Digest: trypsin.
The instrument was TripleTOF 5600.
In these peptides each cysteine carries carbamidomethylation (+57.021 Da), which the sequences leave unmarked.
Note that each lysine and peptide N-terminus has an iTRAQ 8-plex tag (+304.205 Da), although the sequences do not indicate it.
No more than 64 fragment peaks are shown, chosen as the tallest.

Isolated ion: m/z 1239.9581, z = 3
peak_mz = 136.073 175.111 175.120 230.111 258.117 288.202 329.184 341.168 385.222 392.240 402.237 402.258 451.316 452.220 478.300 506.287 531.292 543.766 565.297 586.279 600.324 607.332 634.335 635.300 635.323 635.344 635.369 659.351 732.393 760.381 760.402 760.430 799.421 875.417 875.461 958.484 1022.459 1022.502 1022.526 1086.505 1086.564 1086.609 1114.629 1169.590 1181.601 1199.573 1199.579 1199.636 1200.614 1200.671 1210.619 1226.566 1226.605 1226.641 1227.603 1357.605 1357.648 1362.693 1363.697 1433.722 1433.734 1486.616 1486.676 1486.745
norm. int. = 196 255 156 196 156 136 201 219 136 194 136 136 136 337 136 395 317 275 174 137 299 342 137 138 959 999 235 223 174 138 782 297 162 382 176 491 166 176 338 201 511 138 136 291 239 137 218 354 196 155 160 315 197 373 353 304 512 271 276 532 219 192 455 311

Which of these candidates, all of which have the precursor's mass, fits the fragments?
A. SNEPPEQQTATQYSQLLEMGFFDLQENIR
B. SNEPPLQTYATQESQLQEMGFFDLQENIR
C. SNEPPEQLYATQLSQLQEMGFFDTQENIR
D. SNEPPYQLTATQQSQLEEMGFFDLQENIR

Select C (SNEPPEQLYATQLSQLQEMGFFDTQENIR). Matched b and y ions: 10 for A, 9 for B, 18 for C and 9 for D.

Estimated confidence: 0.99
Ions assigned: 175.12 y1; 288.20 y2; 531.29 y4; 659.35 y5; 760.40 y6; 875.42 y7; 1022.50 y8; 1226.57 y10; 1357.61 y11; 1486.68 y12; 392.24 b1; 506.29 b2; 635.32 b3; 732.39 b4; 958.48 b6; 1086.56 b7; 1199.64 b8; 1362.69 b9; 1433.72 b10; 385.22 y3-NH3; 1169.59 y20-H2O++; 1181.60 b8-H2O; 478.30 a2; 607.33 a3; 329.18 int. QLS; 452.22 int. PPEQ; 565.30 int. PPEQL; 1363.70 b9 iso1